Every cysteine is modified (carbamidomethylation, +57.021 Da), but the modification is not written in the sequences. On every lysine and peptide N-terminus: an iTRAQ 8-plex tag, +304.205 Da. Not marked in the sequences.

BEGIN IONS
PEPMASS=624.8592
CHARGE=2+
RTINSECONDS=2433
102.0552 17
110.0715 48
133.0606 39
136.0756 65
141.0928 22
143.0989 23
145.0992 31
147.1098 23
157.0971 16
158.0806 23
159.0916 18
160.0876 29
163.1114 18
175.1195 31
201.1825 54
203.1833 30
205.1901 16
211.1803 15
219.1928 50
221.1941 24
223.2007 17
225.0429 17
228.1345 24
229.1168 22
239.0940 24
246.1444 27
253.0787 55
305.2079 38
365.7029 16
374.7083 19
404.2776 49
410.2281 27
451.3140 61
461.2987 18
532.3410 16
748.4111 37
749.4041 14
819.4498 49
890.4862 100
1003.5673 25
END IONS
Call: VGASEAALLN (confidence 99%)
PTMs: only the fixed ones | Calculated monoisotopic mass: 1247.7028 Da | Explained intensity: 34% | Cleavages seen: 8 of 9 | Protein match: 60S acidic ribosomal protein P0 (C7M84_022653, A0A3R7T0I1) | Observed mass: 1247.704 Da | Peptide ends: one end was not made by the enzyme | Residues whose order the peaks leave open: S4-E5
Matched peaks: 133.0606 [y1], 246.1444 [y2], 404.2776 [b1], 461.2987 [b2], 532.3410 [b3], 748.4111 [b5], 819.4498 [b6], 890.4862 [b7], 1003.5673 [b8], 228.1345 [y2-H2O], 229.1168 [y2-NH3], 102.0552 [immonium E]

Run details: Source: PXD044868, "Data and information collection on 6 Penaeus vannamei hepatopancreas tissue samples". The sample derives from Penaeus vannamei. Recorded for this sample: material: hepatopancreas; treatment: white spot syndrome virus infection; time: 12 h post infection. Protein digestion was performed with trypsin. Instrument used: Q Exactive HF.